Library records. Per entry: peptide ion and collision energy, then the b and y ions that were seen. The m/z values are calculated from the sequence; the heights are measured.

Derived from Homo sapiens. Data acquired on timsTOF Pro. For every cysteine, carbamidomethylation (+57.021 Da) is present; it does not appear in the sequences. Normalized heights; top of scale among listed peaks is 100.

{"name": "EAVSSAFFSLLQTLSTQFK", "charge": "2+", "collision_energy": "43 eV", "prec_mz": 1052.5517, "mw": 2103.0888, "mz_values": [300.155, 422.240, 474.219, 523.287, 545.257, 610.320, 692.325, 723.404, 824.451, 839.393, 952.510, 1039.510, 1065.594, 1152.594, 1178.678, 1265.710, 1280.652, 1381.700, 1412.778, 1494.784, 1559.847], "intensity_values": [58.0, 37.7, 59.4, 89.8, 100.0, 63.8, 97.1, 63.8, 78.3, 78.3, 84.1, 34.8, 55.1, 58.0, 63.8, 40.6, 17.4, 63.8, 44.9, 49.3, 44.9], "ann": ["b3", "y3", "b5", "y4", "b6", "y5", "b7", "y6", "y7", "b8", "y8", "b10", "y9", "b11", "y10", "y11", "b12", "b13", "y12", "b14", "y13"]}

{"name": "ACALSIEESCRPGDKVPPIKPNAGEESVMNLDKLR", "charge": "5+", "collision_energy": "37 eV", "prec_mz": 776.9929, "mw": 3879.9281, "mz_values": [232.075, 288.203, 303.112, 322.708, 416.196, 416.298, 445.250, 503.228, 531.325, 538.300, 602.821, 644.409, 758.452, 836.920, 887.417, 889.492, 900.967, 988.561, 1006.036, 1054.562, 1075.593, 1390.699, 1461.737], "intensity_values": [44.4, 24.4, 53.3, 26.7, 48.9, 20.0, 100.0, 26.7, 14.4, 22.2, 73.3, 40.0, 71.1, 31.1, 45.6, 33.3, 68.9, 45.6, 46.7, 37.8, 24.4, 54.4, 12.2], "ann": ["b2", "y2", "b3", "y5++", "b4", "y3", "y7++", "b5", "y4", "y9++", "y10++", "y5", "y6", "y15++", "b16++", "y7", "y16++", "y8", "y18++", "y19++", "y9", "y12", "y13"]}

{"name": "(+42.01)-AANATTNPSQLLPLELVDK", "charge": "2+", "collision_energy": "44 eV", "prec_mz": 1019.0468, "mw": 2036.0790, "mz_values": [262.140, 299.135, 361.208, 370.172, 471.220, 474.292, 572.267, 603.335, 686.310, 716.419, 813.472, 870.395, 926.556, 998.454, 1039.640, 1111.538, 1167.698, 1224.622, 1254.730, 1351.783, 1465.826, 1563.801, 1566.874, 1667.921], "intensity_values": [41.3, 50.4, 32.2, 59.5, 100.0, 69.4, 16.5, 62.8, 53.7, 59.5, 90.9, 36.4, 90.1, 38.8, 40.5, 85.1, 28.1, 9.1, 32.2, 74.4, 52.1, 9.9, 31.4, 19.0], "ann": ["y2", "b3", "y3", "b4", "b5", "y4", "b6", "y5", "b7", "y6", "y7", "b9", "y8", "b10", "y9", "b11", "y10", "b12", "y11", "y12", "y13", "b15", "y14", "y15"]}

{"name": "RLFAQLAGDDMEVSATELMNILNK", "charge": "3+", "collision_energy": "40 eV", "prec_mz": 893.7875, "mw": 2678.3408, "mz_values": [261.156, 365.224, 374.240, 417.261, 487.324, 488.298, 544.280, 601.367, 609.800, 616.357, 617.329, 674.322, 729.441, 732.407, 767.372, 800.478, 845.491, 917.936, 972.526, 974.478, 974.534, 1075.582, 1087.553, 1097.019, 1146.619, 1153.561, 1218.594, 1233.651, 1332.719, 1347.636, 1446.705, 1461.762, 1533.737, 1604.774], "intensity_values": [47.8, 47.8, 19.1, 52.9, 33.1, 20.6, 50.0, 44.1, 16.9, 24.3, 15.4, 100.0, 39.7, 25.0, 22.8, 36.0, 70.6, 27.2, 6.6, 42.7, 6.6, 45.6, 57.4, 30.2, 29.4, 41.2, 27.2, 33.8, 7.4, 37.5, 8.1, 16.2, 31.6, 19.1], "ann": ["y2", "b6++", "y3", "b3", "y4", "b4", "b10++", "y5", "b11++", "b5", "y11++", "b12++", "b6", "y6", "b14++", "b7", "y7", "b17++", "b9", "b18++", "y8", "y9", "b10", "b20++", "y10", "b21++", "b11", "y11", "y12", "b12", "b13", "y13", "b14", "b15"]}